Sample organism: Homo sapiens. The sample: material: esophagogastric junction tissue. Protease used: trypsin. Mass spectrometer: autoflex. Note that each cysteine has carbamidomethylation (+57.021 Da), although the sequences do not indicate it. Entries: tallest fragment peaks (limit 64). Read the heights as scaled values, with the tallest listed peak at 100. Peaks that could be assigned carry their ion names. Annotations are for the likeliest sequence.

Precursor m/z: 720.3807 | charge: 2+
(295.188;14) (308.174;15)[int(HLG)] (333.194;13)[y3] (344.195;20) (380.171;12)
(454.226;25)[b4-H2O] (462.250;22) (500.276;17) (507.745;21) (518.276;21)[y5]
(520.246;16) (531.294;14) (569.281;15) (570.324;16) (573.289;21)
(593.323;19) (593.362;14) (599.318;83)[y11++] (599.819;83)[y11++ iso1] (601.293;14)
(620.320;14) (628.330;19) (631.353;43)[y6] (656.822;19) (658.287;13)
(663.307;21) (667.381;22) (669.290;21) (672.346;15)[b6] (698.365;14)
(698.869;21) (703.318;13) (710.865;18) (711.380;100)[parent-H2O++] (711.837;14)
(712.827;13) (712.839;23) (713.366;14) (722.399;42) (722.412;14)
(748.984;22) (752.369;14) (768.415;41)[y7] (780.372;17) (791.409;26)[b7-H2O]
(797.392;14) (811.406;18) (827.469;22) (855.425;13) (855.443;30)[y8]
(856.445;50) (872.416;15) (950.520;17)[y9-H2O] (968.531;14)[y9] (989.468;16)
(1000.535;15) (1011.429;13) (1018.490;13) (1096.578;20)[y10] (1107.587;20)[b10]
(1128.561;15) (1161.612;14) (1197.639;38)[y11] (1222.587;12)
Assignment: EITQLSHLGQGTR
Est. probability: 99%
Mods: none | Elemental formula: C60H102N20O21 | Mass error: -4.2 ppm | Precursor neutral mass: 1438.747 Da